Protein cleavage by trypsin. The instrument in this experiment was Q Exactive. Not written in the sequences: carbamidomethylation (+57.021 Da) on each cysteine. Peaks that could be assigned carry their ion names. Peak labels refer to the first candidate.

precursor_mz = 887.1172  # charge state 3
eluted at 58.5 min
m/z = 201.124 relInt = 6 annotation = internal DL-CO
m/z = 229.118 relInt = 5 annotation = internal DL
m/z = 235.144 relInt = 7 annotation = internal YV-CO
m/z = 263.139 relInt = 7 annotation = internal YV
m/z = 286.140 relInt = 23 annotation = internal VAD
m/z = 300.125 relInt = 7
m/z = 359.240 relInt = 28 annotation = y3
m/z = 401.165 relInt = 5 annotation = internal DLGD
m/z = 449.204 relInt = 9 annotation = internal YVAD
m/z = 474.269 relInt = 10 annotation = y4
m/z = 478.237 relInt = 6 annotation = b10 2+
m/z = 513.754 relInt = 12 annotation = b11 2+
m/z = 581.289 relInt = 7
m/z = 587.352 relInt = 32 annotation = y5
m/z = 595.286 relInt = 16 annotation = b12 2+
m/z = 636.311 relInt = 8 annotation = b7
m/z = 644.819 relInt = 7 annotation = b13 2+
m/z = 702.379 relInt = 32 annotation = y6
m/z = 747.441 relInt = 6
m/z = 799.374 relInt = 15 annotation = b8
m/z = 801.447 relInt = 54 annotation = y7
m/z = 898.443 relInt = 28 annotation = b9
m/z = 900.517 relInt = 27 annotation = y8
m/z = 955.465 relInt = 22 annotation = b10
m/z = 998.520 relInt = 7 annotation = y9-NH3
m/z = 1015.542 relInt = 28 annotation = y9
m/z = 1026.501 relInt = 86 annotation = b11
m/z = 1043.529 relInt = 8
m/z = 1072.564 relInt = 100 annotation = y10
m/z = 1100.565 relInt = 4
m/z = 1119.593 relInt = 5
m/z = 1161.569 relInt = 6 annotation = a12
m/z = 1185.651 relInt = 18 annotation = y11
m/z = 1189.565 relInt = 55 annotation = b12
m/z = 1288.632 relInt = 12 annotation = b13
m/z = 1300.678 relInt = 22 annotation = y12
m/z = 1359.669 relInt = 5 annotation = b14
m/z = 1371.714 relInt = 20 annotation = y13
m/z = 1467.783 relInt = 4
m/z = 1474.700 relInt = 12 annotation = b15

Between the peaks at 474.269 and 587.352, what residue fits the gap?
A difference of 113.083 is observed; it matches leucine or isoleucine (L/I), residue mass 113.084.

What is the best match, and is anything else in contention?
AAAAVHDYVGAYVADLGDVVDLDAIR (confident, 99%)